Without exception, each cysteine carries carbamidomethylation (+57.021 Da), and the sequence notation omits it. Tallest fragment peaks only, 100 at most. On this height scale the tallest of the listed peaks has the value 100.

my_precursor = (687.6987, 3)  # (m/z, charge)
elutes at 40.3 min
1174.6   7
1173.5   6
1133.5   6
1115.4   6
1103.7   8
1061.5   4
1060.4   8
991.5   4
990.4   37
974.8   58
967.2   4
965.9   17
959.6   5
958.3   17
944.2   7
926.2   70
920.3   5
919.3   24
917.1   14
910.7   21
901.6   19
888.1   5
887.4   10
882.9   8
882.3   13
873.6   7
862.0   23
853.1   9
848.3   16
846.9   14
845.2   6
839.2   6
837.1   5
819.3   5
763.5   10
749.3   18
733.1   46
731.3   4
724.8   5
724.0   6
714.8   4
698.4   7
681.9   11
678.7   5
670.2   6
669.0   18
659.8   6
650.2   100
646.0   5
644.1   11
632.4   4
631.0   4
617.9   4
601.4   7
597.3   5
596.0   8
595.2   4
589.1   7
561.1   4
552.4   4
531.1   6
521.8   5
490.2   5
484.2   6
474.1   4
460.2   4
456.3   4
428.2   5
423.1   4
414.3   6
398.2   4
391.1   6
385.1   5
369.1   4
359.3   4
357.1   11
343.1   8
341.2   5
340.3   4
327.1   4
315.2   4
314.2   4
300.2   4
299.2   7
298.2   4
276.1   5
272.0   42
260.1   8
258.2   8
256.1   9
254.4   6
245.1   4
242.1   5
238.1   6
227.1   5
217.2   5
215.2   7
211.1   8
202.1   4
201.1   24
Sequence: LPSALDNRPLRFEEFEK (99%)
Modifications: none
Explained intensity: 35%
Bonds covered: 9 of 16
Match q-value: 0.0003
Protein match: UvrABC system protein B (uvrB, P37954)
Residues: 368-384
Taxon: Bacillus subtilis
Observed mass: 2060.074 Da
Labelled peaks: y2 +EK = 276.1; y3 +F = 423.1; y4 +E = 552.4; y11++ = 733.1; y13++ +LD = 846.9; y14++ +A = 882.3; y15++ +S = 926.2; y16++ +P = 974.8; y16+++ = 650.2; b2 +LP = 211.1; b3 +S = 298.2; b6 +ALD = 597.3; b16++ = 958.3; y2-H2O = 258.2; y15-H2O++ = 917.1

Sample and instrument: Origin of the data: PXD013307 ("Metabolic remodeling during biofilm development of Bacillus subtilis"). The sample is from Bacillus subtilis subsp. subtilis NCIB 3610 = ATCC 6051 = DSM 10. Experimental condition: strain: NCIB 3610; material: pellicle biofilm cells; time: 28 h. The peptides come from proteins digested with trypsin. Fragmented using HCD. Expect fragment mass errors of up to 0.5 m/z.